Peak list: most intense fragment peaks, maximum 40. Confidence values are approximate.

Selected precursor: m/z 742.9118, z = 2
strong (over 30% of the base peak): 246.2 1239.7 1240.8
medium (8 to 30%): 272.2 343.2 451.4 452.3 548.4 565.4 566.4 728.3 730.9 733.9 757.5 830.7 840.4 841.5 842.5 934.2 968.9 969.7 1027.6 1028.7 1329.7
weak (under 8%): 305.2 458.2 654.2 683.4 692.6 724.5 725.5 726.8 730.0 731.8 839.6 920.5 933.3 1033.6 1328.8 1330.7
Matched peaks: y2+ at 246.2, y4+ at 458.2, y6+ at 757.5, y7+ at 920.5, y8+ at 1033.6, b1+ at 452.3, b2+ at 565.4, b3+ at 728.3, b4+ at 841.5, b5+ at 1027.6, b7+ at 1239.7, y3-H2O+ at 343.2, precursor-H2O++ at 733.9, b4+ isotope at 842.5, b5+ isotope at 1028.7, b7+ isotope at 1240.8
First choice: [TMTpro]-FLYIWPN[Deamidated]AR
Assignment confidence: 0.99
Alternatives: none found
Elemental formula: C67[13C]7H106N14[15N]2O16; Calculated mass: 1483.8148 Da; Precursor mass error: -3.9 ppm; Intensity explained: 60%; Backbone bonds with an ion: 6 of 8; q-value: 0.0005; Protein: Methylcrotonoyl-CoA carboxylase beta chain, mitochondrial (MCCC2, Q9HCC0); Protein's organism: Homo sapiens; Precursor neutral mass: 1483.809 Da; Residues the ladder does not order: P6-N7, A8-R9

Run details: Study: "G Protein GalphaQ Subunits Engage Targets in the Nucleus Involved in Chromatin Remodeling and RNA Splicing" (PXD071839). The origin of the sample is Homo sapiens. Sample conditions: strain: HEK293A; material: cells; extract: streptavidin pulldown of biotinylated proteins; multiplexed conditions: Galphaq(Q209L)-TurboID, Galphaq(wild type)-TurboID, TurboID-CaaX control. The proteins underwent trypsin digestion. Run on Orbitrap Fusion, fragmented with CID. Fragments were measured at unit resolution, so match them within 0.5 m/z.